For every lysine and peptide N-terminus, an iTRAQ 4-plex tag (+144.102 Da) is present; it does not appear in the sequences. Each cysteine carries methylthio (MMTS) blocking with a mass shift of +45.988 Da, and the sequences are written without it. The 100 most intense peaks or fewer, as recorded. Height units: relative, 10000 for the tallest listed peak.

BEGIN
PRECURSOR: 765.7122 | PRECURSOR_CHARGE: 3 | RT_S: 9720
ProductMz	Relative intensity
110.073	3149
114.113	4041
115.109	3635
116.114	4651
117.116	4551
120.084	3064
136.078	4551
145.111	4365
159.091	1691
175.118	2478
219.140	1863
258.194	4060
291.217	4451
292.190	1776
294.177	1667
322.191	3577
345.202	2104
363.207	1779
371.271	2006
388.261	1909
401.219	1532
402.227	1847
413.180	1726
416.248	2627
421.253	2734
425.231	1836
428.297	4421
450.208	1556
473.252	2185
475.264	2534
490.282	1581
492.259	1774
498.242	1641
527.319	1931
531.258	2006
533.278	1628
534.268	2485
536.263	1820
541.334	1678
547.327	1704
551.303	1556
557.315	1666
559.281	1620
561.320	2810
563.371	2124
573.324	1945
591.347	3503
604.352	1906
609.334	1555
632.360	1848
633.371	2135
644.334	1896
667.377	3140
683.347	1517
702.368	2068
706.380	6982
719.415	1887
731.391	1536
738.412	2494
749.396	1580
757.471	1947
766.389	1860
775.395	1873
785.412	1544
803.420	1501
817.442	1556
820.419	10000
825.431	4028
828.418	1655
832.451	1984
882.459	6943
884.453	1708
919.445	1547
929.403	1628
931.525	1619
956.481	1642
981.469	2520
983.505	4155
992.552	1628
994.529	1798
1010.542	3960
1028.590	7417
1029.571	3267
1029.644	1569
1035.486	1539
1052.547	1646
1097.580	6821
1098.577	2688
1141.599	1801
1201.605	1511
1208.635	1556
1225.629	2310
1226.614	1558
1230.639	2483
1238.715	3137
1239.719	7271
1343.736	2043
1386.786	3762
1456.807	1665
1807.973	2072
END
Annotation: reporter ion (114.113); reporter ion (115.109); reporter ion (116.114); reporter ion (117.116); imm(F) (120.084); imm(Y) (136.078); y1 (175.118); b1 (258.194); y2 (322.191); b2 (371.271); y3 (421.253); b3 (428.297); b5 (706.380); b6-17 (803.420); b6 (820.419); b7 (983.505); y9 (1010.542); y10 (1097.580); y10 iso1 (1098.577); y11 (1225.629)
Leading candidate: LIGYDNYSQSQGSAFVVFR (almost certain, 99%)
Modified residues: only the fixed ones
Molecular formula: C102[13C]3H155N26[15N]O31
Share of listed intensity explained: 31%
Bonds covered: 12 of 18
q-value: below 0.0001
Order not shown by the fragments: Y4-D5, Q11-V16

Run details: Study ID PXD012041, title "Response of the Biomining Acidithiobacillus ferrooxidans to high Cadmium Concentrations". Biological source: Acidithiobacillus ferrooxidans ATCC 53993. The study asks how the biomining acidophile Acidithiobacillus ferrooxidans ATCC 53993 copes with high cadmium concentrations. Cells grown without cadmium, cells adapted to 100 mM CdSO4 and cells given a 60 min shock in 75 mM CdSO4 were compared by iTRAQ 4-plex quantitative proteomics. The three labelled samples were pooled into one mix, which was injected three times as technical replicates. Sample details: strain: ATCC 53993; material: cells; itraq mix: control (114), adapted to 100 mM CdSO4 (115), 60 min shock in 75 mM CdSO4 (116). Enzyme used for proteolysis: trypsin. For these measurements the instrument was TripleTOF 5600.